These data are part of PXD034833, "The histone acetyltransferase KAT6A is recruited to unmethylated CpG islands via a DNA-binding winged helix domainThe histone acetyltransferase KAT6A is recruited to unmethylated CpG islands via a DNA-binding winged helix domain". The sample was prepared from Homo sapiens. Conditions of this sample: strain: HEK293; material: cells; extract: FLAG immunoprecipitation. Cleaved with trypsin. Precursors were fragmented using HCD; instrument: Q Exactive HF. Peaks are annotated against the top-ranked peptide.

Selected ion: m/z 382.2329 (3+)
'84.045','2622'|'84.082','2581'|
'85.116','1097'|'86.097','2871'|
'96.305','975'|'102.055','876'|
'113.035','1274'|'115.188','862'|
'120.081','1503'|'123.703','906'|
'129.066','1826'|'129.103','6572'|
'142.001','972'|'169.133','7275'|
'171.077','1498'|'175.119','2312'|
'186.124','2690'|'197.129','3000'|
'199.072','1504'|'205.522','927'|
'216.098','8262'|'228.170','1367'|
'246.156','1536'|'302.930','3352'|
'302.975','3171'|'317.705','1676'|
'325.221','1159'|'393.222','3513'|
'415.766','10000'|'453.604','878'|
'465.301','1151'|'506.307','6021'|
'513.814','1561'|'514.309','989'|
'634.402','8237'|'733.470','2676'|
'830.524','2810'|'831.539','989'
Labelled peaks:
175.119  y1
246.156  y2
393.222  y3
506.307  y4
634.402  y5
317.705  y5++
733.470  y6
830.524  y7
415.766  y7++
465.301  y8++
216.098  b2
513.814  y9-NH3++
199.072  b2-NH3
169.133  internal VP-CO
197.129  internal VP
228.170  internal VK
325.221  internal PVK
84.082  Imm-K-NH3
86.097  Imm-L/I
120.081  Imm-F
Proposed peptide: TNVPVKLFAR (99%)
Modified residues: none
Bonds covered: 8 of 9
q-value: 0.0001
Measured neutral mass: 1143.677 Da
Order not fixed by the main ion series: T1-N2